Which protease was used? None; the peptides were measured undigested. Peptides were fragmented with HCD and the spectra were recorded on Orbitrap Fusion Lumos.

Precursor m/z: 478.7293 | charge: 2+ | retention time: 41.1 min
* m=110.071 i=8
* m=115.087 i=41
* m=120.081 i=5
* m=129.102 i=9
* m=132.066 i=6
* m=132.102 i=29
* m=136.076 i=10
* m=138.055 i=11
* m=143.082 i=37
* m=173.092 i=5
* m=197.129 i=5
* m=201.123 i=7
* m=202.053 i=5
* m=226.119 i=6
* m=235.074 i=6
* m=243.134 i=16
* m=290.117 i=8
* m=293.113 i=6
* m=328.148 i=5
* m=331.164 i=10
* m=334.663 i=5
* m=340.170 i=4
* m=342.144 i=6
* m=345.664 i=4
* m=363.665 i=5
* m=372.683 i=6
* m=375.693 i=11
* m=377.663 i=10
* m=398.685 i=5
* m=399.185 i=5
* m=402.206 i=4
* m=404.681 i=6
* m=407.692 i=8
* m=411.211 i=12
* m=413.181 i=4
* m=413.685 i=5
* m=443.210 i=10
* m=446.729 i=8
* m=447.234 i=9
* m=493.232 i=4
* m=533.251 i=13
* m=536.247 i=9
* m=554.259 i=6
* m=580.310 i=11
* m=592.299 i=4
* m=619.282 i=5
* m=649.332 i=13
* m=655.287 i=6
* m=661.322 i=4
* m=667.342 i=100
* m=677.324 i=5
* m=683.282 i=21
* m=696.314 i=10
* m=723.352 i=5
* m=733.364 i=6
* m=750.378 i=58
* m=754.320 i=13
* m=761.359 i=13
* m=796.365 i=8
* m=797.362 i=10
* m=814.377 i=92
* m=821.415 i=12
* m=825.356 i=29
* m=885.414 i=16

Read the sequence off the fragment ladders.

The precursor sits at m/z 478.7293 with charge 2+, so the neutral mass is 955.444 Da.

y fragments, read from the C-terminus, starting with one water and one proton (19.018):
y1 132.102: +113.084 = L/I
y? 580.310: +448.208 = an unassigned stretch
y? 667.342: +87.032 = S
y? 814.377: +147.035 = M(+15.99)
y? 885.414: +71.037 = A
Going from the last y ion to the whole peptide (MH+): 71.04 = A

b ladder, read from the N-terminal end, beginning with a proton (1.007):
b2 143.082: +142.075 = a gap consistent with A + A
b3 290.117: +147.035 = M(+15.99)
b5 533.251: +243.134 = a gap that could be D + K, or R + S
b6 696.314: +163.063 = Y
b7 825.356: +129.042 = E
From the last b ion to the whole peptide (MH+, less water): 113.08 = L/I

b 533.251 plus y 580.310 differs from the neutral mass plus two protons by 156.10 = R

Spectrum assigned to AAM(+15.99)SRYEL (calc. 955.443 Da). The ladders do not distinguish L from I.

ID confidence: firm
Peak assignments:
- 115.087: a2
- 132.102: y1
- 136.076: imm Y
- 143.082: b2
- 226.119: b3-CH4SO
- 235.074: int(M(+15.99)S)
- 243.134: y2-H2O
- 290.117: b3
- 293.113: int(YE)
- 375.693: y6-CH4SO++
- 398.685: y6-H2O++
- 407.692: y6++
- 411.211: y7-CH4SO++
- 413.181: b7++
- 443.210: y7++
- 446.729: precursor-CH4SO++
- 447.234: precursor-CH4SO++ isotope
- 533.251: b5
- 536.247: int(SRYE)
- 580.310: y4
- 649.332: y5-H2O
- 667.342: y5
- 696.314: b6
- 750.378: y6-CH4SO
- 761.359: b7-CH4SO
- 796.365: y6-H2O
- 797.362: a7
- 814.377: y6
- 821.415: y7-CH4SO
- 825.356: b7
- 885.414: y7